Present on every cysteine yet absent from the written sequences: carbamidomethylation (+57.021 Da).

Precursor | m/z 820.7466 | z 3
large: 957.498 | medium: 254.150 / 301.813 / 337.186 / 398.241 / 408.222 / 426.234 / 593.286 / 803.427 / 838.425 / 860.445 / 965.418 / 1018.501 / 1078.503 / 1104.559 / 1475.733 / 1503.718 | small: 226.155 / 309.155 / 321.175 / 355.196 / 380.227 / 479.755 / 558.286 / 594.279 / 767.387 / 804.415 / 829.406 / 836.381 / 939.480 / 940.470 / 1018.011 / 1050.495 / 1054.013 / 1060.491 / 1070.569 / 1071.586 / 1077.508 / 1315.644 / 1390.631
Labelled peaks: y3 +SSK at 321.175 | y6 +GSQ at 593.286 | y8 +PL at 803.427 | y9 +G at 860.445 | y10 +P at 957.498 | y11 +I at 1070.569 | y20++ at 1018.011 | b3 +PGV at 254.150 | b4 +T at 355.196 | b5 +A at 426.234 | b14 at 1390.631 | b15 +I at 1503.718 | b17++ +PG at 829.406 | y10-H2O at 939.480 | y10-NH3 at 940.470 | y16-NH3++ at 838.425 | b4-H2O at 337.186 | b5-H2O at 408.222 | a3 at 226.155 | a5 at 398.241 | a15 at 1475.733 | PSGTSK internal at 558.286
Candidate: PGVTAPSGTSKYDQ(deam)IPGPLGSQSSK
P(correct): 0.75

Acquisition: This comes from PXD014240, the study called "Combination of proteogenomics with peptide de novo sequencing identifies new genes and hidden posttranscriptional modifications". Sample from Sordaria macrospora. Sample details: strain: R19027 (wild type); genotype: wild type; genome: PRJNA391581; material: mycelium; time: 7 days; medium: BMM liquid medium; method: trypsin digestion, pH 8. Digestion enzyme: trypsin.